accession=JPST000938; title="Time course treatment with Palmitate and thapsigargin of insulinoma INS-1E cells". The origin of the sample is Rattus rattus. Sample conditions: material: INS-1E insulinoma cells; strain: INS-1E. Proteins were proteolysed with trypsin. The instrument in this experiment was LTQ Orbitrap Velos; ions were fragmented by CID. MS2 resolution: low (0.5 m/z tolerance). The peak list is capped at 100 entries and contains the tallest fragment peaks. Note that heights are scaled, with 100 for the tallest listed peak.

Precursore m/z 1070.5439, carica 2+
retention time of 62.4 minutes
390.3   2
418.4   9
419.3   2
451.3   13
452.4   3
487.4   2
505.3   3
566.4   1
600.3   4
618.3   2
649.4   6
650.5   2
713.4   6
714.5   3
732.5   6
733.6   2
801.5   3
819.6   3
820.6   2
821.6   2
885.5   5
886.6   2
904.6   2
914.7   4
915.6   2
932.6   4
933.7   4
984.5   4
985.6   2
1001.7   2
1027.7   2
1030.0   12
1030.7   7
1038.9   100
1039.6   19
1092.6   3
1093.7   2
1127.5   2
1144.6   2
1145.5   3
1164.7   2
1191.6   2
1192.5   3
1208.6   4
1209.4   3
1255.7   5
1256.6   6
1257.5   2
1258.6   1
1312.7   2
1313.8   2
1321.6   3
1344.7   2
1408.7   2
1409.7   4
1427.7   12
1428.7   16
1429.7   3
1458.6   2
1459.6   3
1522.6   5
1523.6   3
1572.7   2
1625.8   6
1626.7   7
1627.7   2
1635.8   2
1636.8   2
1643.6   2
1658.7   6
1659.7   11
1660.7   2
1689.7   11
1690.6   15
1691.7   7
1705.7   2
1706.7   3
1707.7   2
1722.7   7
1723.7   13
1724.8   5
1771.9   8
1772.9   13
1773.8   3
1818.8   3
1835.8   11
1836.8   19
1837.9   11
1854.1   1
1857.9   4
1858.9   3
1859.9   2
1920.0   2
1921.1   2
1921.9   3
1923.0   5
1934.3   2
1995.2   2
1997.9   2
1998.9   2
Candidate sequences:
* (itraq8)-ISLNSLC(cam)YGDM(ox)DK(itraq8) (firm)
Explained intensity: 27%; Neutral mass: 2139.073 Da; Residues whose order the peaks leave open: none
Identified fragments: {"390.3": "a1+", "418.4": "b1+", "419.3": "b1+ M+1", "451.3": "y1+", "452.4": "y1+ M+1", "487.4": "b2-H2O+", "505.3": "b2+", "566.4": "y2+", "600.3": "b3-H2O+", "713.4": "y3+", "732.5": "b4+", "733.6": "b4+ M+1", "801.5": "b5-H2O+", "819.6": "b5+", "885.5": "y5+", "886.6": "y5+ M+1", "904.6": "a6+", "932.6": "b6+", "1092.6": "b7+", "1093.7": "b7+ M+1", "1191.6": "y7-NH3+", "1208.6": "y7+", "1209.4": "y7+ M+1", "1255.7": "b8+", "1312.7": "b9+", "1313.8": "b9+ M+1", "1321.6": "y8+", "1408.7": "y9+", "1409.7": "b10-H2O+", "1427.7": "b10+", "1522.6": "y10+", "1523.6": "y10+ M+1", "1635.8": "y11+", "1636.8": "y11+ M+1", "1689.7": "b12+", "1722.7": "y12+"}